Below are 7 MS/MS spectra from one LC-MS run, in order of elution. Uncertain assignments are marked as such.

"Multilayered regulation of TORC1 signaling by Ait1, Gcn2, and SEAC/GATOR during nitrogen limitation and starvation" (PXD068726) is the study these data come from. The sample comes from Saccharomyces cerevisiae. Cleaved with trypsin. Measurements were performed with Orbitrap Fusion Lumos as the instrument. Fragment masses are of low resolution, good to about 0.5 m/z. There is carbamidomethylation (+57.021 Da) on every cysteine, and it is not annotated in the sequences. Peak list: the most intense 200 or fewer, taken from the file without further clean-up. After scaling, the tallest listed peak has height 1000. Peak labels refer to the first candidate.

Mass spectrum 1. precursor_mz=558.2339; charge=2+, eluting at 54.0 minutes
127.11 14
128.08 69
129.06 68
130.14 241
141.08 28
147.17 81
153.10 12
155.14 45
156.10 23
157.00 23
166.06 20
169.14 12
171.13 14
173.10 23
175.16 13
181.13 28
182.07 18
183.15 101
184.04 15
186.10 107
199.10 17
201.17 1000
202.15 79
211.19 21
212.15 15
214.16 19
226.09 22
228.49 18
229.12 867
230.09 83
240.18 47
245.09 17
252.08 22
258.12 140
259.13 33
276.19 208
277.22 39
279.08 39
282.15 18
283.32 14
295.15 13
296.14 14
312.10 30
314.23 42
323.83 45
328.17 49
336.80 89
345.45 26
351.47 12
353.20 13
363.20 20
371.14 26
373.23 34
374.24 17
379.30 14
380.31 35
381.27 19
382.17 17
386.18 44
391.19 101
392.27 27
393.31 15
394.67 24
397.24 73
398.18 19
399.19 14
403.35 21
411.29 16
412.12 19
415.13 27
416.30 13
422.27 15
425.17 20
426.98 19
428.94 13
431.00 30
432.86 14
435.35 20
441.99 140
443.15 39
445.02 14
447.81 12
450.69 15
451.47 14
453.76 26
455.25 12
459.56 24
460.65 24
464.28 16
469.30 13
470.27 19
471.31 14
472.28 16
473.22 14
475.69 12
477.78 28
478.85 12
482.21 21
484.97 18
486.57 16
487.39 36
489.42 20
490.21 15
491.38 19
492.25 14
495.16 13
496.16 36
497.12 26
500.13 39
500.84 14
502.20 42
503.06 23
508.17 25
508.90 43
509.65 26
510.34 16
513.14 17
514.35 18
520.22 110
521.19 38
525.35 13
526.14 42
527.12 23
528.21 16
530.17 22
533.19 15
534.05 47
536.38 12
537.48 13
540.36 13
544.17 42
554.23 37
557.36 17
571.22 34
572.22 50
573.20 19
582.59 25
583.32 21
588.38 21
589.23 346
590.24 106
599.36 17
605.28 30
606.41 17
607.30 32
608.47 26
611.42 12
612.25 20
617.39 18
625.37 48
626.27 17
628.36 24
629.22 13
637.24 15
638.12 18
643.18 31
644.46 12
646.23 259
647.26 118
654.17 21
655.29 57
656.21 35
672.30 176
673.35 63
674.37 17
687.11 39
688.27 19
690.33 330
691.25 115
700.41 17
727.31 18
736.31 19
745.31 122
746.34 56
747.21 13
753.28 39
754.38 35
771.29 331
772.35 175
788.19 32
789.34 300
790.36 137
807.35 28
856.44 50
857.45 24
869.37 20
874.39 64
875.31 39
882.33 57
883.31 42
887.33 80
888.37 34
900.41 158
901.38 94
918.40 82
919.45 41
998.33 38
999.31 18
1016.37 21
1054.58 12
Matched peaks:
130.14,y1-NH3
147.17,y1
201.17,a2
211.19,b2-H2O
229.12,b2
258.12,y2-H2O
276.19,y2
328.17,b3
391.19,y3
392.27,y3 iso1
502.20,y4-H2O
520.22,y4
521.19,y4 iso1
589.23,y5-H3PO4
590.24,y5-H3PO4 iso1
690.33,y6-H3PO4
691.25,y6-H3PO4 iso1
771.29,y6-NH3
772.35,y6-NH3 iso1
788.19,y6
789.34,y7-H3PO4
790.36,y7-H3PO4 iso1
869.37,y7-H2O
887.33,y7
888.37,y7 iso1
918.40,y8-H3PO4
919.45,y8-H3PO4 iso1
998.33,y8-H2O
999.31,y8-H2O iso1
1016.37,y8
Sequence: VEVTS[Phospho]EDEK
Reliability: fairly confident
Alternatives: VEVT[Phospho]SEDEK - doubtful
The doubt is over which residue is modified.
Modified residues: phosphorylation on S5 | Molecular formula: C42H71N10O23P | Precursor error: +9.1 ppm | Matched intensity: 49%

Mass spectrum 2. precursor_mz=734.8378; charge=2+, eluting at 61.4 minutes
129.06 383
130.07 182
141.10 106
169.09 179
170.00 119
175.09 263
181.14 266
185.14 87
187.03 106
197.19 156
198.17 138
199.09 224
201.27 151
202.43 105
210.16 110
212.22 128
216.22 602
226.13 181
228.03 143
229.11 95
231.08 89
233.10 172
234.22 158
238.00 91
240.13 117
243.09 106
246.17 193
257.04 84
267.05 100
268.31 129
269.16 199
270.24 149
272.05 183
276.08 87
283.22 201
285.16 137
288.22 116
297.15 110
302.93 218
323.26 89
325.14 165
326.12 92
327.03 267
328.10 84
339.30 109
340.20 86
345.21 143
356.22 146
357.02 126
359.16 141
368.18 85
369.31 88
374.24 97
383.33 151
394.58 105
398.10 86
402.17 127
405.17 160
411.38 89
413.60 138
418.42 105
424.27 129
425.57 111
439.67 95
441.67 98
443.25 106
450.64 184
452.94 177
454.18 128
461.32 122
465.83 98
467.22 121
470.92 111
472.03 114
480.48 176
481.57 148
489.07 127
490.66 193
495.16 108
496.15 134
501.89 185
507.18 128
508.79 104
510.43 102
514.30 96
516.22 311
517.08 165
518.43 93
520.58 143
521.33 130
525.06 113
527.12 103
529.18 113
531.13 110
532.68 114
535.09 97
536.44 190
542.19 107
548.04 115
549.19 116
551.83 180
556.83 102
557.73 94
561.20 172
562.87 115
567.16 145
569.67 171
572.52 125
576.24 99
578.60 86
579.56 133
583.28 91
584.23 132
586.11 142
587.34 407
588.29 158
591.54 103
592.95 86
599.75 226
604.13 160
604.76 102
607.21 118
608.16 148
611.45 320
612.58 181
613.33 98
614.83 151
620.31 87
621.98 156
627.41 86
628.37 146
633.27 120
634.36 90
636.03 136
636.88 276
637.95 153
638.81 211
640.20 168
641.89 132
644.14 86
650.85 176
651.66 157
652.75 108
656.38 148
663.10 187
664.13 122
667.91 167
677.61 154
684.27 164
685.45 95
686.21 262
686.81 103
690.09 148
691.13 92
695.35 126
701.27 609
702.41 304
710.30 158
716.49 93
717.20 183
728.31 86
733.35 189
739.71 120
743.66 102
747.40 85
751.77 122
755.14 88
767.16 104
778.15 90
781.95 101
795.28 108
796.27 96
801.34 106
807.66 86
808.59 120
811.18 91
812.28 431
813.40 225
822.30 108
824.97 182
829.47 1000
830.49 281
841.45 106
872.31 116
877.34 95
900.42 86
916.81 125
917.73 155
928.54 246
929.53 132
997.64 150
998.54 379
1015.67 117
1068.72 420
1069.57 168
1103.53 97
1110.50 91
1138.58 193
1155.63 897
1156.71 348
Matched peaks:
175.09,y1
199.09,b2-NH3
216.22,b2
285.16,b3-H2O
288.22,y2
356.22,b4-H2O
374.24,b4
402.17,y3
443.25,b5-H3PO4
516.22,y4
587.34,y5
588.29,y5 iso1
640.20,b6
701.27,y6
702.41,y6 iso1
829.47,y7
830.49,y7 iso1
928.54,y8
929.53,y8 iso1
1068.72,y10-H3PO4
1069.57,y10-H3PO4 iso1
1155.63,y11-H3PO4
1156.71,y11-H3PO4 iso1
Sequence: SQSAS[Phospho]VQNANNLR
Reliability: tentative
Alternatives: SQS[Phospho]ASVQNANNLR - tentative
The doubt is over which residue is modified.

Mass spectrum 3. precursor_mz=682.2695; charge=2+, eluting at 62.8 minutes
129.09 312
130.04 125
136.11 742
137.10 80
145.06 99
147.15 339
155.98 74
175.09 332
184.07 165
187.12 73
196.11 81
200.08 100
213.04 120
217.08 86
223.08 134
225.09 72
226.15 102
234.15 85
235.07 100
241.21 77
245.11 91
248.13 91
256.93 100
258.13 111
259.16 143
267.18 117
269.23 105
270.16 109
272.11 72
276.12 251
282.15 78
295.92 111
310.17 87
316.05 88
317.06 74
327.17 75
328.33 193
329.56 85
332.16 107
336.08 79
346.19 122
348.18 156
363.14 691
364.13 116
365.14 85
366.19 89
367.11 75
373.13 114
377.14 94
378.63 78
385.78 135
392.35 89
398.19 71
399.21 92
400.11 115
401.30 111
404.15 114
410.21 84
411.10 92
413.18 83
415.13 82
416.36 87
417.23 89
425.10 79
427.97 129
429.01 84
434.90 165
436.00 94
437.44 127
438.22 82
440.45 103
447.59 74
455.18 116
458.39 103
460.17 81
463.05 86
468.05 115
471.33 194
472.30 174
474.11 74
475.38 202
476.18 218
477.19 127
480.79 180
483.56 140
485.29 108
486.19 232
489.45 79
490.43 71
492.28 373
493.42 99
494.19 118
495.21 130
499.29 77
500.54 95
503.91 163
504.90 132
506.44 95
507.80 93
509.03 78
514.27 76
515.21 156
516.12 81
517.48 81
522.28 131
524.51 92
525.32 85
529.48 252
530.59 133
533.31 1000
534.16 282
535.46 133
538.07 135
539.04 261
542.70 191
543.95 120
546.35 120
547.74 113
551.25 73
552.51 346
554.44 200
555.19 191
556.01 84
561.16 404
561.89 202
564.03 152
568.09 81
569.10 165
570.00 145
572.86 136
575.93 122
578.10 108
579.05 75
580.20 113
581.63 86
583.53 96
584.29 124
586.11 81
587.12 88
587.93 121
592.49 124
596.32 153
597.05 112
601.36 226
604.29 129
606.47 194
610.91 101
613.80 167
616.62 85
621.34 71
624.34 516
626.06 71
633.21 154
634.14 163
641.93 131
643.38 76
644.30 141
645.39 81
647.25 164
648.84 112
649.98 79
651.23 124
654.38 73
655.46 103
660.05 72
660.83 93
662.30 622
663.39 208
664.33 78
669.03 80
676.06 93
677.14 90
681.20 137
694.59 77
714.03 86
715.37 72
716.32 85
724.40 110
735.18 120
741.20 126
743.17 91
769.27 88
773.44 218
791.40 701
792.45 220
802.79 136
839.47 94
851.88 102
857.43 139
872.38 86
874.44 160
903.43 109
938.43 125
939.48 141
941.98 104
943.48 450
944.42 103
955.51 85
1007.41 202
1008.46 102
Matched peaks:
145.06,b2
175.09,y1
259.16,b3
276.12,y2
363.14,y3
364.13,y3 iso1
398.19,a4
476.18,y4
533.31,y5
534.16,y5 iso1
561.16,y10-H3PO4(2+)
662.30,y6
663.39,y6 iso1
791.40,y7
792.45,y7 iso1
938.43,y8
1007.41,y9-H3PO4
1008.46,y9-H3PO4 iso1
Sequence: GSNS[Phospho]M[Oxidation]EEGLSTR
Reliability: fairly confident
Alternatives: GS[Phospho]NSM[Oxidation]EEGLSTR - doubtful
The doubt is over which residue is modified.
Modified residues: phosphorylation on S4 and oxidation on M5 | Molecular formula: C48H83N16O26PS | Precursor error: +8.9 ppm | Matched intensity: 20%

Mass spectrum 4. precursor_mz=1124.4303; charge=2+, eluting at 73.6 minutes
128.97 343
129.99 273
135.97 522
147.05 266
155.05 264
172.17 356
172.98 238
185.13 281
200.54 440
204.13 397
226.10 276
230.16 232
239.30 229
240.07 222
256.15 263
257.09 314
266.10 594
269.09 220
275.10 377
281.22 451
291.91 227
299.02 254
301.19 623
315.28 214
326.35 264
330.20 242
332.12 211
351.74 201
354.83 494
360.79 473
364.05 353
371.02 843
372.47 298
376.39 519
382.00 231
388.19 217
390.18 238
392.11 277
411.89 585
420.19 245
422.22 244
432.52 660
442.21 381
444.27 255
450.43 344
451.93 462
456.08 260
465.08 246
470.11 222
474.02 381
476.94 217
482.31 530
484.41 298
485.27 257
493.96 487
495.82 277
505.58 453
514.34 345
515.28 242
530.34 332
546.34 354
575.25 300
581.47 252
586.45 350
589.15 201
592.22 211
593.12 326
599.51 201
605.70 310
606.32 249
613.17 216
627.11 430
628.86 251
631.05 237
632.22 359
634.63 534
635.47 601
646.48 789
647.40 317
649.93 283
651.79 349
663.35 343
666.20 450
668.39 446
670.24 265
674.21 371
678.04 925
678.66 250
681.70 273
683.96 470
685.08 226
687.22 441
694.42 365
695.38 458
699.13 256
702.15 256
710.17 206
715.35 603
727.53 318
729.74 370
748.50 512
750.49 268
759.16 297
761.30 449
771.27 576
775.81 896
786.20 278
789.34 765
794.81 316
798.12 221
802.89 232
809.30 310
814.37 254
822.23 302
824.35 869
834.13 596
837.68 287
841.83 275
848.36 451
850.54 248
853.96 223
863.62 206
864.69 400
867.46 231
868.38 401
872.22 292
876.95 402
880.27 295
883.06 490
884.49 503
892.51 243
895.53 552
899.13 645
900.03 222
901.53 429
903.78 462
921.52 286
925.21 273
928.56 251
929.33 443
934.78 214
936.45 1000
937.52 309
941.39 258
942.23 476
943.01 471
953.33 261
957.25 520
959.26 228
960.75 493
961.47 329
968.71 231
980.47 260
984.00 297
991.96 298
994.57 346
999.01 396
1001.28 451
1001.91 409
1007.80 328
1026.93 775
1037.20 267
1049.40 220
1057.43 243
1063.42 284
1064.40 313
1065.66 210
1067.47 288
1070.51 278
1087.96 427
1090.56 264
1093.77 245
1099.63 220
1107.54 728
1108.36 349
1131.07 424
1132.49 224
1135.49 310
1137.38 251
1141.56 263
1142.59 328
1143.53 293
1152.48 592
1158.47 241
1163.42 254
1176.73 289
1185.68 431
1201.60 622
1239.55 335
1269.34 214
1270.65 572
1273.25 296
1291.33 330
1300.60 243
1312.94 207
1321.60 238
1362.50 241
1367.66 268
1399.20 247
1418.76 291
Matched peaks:
147.05,y1
155.05,b2-NH3
172.17,b2
301.19,b3
376.39,y3
880.27,b8-H3PO4
936.45,y8
937.52,y8 iso1
1067.47,y18(2+)
1090.56,y10-NH3
1107.54,y10
1108.36,y10 iso1
1270.65,y11
1367.66,y12-H2O
Sequence: NGES[Phospho]DLS[Phospho]DYGNSNTEETKK
Reliability: fairly confident
Alternatives: -
Modified residues: phosphorylation on S4 and phosphorylation on S7 | Molecular formula: C83H132N24O45P2 | Precursor error: +9.2 ppm | Matched intensity: 9%

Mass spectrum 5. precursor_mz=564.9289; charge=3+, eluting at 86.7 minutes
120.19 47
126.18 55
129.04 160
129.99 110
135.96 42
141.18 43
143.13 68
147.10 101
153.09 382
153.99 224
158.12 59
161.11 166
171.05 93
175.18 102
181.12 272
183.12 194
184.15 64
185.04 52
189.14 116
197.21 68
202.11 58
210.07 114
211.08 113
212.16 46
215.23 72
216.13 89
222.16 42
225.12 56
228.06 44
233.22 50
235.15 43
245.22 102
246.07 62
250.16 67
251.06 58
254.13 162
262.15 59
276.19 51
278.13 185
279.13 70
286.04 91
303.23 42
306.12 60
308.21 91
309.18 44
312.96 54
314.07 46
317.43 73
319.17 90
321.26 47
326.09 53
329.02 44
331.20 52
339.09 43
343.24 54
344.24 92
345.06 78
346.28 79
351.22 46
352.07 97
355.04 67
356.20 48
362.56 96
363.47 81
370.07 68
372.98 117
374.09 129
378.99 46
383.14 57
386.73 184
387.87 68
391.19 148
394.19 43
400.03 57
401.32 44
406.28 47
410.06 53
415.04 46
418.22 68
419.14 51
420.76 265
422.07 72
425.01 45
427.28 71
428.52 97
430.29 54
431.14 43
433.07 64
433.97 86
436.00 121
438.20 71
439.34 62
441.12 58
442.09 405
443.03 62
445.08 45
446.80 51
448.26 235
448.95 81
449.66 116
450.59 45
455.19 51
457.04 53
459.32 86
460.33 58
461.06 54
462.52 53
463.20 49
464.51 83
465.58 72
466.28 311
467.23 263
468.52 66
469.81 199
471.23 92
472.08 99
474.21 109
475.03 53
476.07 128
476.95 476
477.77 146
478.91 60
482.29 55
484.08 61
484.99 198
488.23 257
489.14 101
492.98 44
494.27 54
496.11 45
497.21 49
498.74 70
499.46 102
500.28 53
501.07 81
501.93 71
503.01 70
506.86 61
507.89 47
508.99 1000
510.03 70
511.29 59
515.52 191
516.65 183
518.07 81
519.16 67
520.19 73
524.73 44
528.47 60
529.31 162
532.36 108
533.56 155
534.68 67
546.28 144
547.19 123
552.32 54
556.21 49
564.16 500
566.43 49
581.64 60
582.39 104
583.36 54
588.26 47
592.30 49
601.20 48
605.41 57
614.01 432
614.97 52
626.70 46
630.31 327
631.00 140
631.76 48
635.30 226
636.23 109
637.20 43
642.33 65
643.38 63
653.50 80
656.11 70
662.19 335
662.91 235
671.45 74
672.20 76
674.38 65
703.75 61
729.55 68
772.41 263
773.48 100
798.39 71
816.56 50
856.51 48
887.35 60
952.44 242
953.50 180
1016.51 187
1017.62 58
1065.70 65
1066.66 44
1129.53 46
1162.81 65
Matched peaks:
161.11,a2
171.05,b2-H2O
175.18,y1
189.14,b2
303.23,y2
352.07,b3-H2O
370.07,b3
374.09,y3
386.73,y6(2+)
442.09,y11(3+)
466.28,b5-H3PO4
471.23,y4-NH3
488.23,y4
489.14,y4 iso1
508.99,y8(2+)
532.36,parent-H3PO4(3+)
614.01,y10(2+)
635.30,y5
636.23,y5 iso1
662.19,y11(2+)
772.41,y6
773.48,y6 iso1
1016.51,y8
1017.62,y8 iso1
1129.53,y9
Sequence: TST[Phospho]PPLPM[Oxidation]HFNAQR
Reliability: leaning
Alternatives: TS[Phospho]TPPLPM[Oxidation]HFNAQR - doubtful; T[Phospho]STPPLPM[Oxidation]HFNAQR - doubtful
The doubt is over which residue is modified.

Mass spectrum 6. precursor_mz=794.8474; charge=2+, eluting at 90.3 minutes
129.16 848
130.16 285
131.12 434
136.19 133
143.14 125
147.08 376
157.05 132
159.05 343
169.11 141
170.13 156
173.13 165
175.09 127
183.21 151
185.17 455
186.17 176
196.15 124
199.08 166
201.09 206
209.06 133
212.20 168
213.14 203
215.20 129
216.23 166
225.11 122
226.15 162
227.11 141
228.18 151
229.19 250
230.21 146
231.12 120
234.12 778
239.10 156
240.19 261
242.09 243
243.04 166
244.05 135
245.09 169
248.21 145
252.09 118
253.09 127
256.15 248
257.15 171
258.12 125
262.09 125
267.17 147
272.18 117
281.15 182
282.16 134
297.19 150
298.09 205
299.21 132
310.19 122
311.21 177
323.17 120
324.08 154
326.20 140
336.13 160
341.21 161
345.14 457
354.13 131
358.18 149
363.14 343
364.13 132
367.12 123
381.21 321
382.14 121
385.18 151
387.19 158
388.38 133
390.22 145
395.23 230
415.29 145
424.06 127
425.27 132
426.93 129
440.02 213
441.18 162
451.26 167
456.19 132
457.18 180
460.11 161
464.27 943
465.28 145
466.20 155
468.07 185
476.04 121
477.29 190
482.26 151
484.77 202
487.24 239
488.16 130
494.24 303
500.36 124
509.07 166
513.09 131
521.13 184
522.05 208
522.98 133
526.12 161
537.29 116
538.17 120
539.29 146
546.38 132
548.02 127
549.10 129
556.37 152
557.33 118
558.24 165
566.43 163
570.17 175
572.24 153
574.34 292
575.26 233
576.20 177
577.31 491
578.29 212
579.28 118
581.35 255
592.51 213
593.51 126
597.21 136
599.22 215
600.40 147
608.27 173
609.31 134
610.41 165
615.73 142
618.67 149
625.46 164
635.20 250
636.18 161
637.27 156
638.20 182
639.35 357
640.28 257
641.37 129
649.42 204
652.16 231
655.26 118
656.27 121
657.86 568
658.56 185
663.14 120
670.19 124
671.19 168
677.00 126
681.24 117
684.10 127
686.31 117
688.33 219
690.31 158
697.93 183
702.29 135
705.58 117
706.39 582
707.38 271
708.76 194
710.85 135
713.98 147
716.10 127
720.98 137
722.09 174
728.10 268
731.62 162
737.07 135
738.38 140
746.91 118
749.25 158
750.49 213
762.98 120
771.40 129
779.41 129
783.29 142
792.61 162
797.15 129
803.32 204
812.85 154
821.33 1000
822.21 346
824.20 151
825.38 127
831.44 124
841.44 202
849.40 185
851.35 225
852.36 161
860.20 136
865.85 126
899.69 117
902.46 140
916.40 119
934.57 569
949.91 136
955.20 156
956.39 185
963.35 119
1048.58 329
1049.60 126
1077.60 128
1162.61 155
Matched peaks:
129.16,y1-H2O
147.08,y1
234.12,y2
239.10,b2
242.09,b3-H3PO4
363.14,y3
464.27,y4
465.28,y4 iso1
577.31,y5
578.29,y5 iso1
638.20,b6-NH3
655.26,b6
706.39,y6
707.38,y6 iso1
821.33,y7
822.21,y7 iso1
934.57,y8
1048.58,y9
1049.60,y9 iso1
1162.61,y10
Sequence: AS[Phospho]TSNNLDELTESK
Reliability: tentative
Alternatives: AST[Phospho]SNNLDELTESK - tentative; ASTS[Phospho]NNLDELTESK - doubtful
The doubt is over which residue is modified.

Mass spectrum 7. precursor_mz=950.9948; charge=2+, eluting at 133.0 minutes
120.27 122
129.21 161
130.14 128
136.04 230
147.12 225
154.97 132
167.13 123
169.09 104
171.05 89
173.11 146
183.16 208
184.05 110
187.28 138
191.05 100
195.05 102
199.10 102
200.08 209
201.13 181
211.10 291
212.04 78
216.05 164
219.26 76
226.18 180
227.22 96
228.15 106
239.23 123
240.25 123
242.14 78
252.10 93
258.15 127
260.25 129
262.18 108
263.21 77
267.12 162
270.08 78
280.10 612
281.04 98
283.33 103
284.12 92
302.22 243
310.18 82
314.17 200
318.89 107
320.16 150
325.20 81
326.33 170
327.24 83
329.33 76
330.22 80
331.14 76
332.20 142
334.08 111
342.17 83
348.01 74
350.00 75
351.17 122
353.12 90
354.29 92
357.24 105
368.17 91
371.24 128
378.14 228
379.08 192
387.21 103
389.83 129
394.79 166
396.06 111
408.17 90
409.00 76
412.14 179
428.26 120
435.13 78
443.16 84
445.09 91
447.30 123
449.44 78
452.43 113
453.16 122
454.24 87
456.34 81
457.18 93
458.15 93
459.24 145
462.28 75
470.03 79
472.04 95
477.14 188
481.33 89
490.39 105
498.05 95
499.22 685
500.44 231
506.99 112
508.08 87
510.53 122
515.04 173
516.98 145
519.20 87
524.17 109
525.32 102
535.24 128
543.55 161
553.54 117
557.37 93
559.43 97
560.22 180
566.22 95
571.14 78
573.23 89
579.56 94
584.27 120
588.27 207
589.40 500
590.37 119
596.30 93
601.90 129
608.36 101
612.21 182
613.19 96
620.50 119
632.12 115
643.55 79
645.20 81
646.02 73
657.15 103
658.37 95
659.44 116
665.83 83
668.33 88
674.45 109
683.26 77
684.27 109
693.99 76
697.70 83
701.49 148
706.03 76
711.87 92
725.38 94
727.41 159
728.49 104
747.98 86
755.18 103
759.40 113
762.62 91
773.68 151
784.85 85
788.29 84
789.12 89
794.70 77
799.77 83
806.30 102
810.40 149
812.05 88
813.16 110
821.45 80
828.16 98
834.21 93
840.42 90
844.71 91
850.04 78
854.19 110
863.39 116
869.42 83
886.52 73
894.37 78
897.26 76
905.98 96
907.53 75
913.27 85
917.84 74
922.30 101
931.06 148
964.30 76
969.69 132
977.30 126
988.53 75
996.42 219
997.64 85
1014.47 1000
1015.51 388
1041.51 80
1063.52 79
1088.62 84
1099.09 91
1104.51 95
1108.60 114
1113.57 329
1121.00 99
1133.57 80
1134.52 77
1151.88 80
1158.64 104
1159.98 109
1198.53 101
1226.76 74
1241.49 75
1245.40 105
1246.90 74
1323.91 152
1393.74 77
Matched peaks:
147.12,y1
173.11,a2
183.16,b2-H2O
201.13,b2
242.14,y2-H2O
260.25,y2
270.08,a3
280.10,b3-H2O
314.17,y3-NH3
481.33,y5-H2O
499.22,y5
560.22,b5-H2O
596.30,y6-H2O
788.29,y8 or b7
869.42,b8-H2O
886.52,b9-H3PO4
907.53,y17(2+)
1014.47,y10
1015.51,y10 iso1
1113.57,y11
1226.76,y12
Sequence: SIPLS[Phospho]PIVPESSDPAALK
Reliability: tentative
Alternatives: S[Phospho]IPLSPIVPESSDPAALK - tentative
The doubt is over which residue is modified.